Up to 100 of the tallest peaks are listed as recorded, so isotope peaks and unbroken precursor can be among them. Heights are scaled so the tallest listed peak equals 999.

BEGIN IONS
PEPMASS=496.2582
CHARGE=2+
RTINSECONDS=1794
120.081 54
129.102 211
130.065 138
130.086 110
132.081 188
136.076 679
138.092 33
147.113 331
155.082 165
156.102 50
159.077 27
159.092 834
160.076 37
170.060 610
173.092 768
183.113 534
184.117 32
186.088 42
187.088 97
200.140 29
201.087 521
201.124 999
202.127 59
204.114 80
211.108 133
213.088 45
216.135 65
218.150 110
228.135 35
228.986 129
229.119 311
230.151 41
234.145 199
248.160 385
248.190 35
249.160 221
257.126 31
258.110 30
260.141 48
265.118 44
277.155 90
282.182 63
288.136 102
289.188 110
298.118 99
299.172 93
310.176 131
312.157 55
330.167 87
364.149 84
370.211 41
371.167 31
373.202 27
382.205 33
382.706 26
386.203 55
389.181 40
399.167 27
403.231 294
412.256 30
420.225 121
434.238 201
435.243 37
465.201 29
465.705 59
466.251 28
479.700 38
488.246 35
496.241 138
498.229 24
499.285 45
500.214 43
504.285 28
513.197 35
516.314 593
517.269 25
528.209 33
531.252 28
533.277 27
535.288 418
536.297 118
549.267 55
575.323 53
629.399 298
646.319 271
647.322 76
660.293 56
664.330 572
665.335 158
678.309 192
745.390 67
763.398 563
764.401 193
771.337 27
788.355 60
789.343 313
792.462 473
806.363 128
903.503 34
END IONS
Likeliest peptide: EVVETWTK
P(correct): 0.99
Elemental formula: C45H70N10O15
Error: -0.4 ppm
Share of listed intensity explained: 40%
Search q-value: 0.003
Matched peaks:
129.102: y1-H2O
130.086: y1-NH3
147.113: y1
159.092: immonium W
201.124: a2
202.127: a2 isotope
211.108: b2-H2O
229.119: b2
230.151: y2-H2O
248.160: y2
310.176: b3-H2O
312.157: int(VET-H2O)
330.167: int(VET)
382.205: y6++
382.706: y6++ isotope
389.181: int(TWT)
434.238: y3
435.243: y3 isotope
535.288: y4
646.319: y5-H2O
647.322: y5-H2O isotope
664.330: y5
665.335: y5 isotope
745.390: y6-H2O
763.398: y6
764.401: y6 isotope
Apparently also in the isolation window: WQEEWSK, charge 2, m/z 496.73; its peaks: y2 234.145, y3 420.225, y4 549.267, y5 678.309, y6 806.363

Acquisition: Sample conditions: organism: Metallosphaera javensis and Candidatus Micrarchaeota ARM-1; material: whole cells; treatment: co-culture with symbiont ARM-1. Digested with trypsin. Fragmentation by HCD; spectra measured on Orbitrap Exploris 480.